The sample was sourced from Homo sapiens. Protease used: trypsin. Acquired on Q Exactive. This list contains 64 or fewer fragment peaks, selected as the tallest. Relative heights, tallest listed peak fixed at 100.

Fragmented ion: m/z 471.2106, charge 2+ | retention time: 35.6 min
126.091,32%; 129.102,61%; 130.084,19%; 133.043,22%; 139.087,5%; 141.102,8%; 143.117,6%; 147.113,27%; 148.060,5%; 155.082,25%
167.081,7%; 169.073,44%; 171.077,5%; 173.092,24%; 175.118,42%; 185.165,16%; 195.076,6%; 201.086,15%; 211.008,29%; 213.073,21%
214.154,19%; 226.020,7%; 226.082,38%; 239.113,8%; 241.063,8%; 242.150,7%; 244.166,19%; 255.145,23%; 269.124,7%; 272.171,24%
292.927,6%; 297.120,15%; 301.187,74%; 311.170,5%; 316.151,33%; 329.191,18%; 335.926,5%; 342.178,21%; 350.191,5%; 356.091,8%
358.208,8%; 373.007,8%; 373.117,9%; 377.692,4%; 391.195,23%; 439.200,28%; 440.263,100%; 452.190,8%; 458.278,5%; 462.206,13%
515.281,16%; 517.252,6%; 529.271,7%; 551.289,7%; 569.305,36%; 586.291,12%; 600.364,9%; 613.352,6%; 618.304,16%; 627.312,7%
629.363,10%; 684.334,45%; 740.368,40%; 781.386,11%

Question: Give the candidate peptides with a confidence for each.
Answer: C[Carbamidomethyl]PDEPAPR, probability 0.99

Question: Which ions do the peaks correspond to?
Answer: a(1) 133.043 | y(1) 175.118 | y(2)-NH3 255.145 | y(2) 272.171 | b(3) 373.117 | y(7)++ 391.195 | y(4) 440.263 | p-H2O++ 462.206 | y(5)-H2O 551.289 | y(5) 569.305 | y(6) 684.334 | y(7) 781.386

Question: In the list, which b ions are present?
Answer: b3.

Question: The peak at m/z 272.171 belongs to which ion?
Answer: m/z 272.171 corresponds to y(2), i.e. the last 2 residues (PR), charge 1+.

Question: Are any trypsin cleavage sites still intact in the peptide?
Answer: The peptide contains none.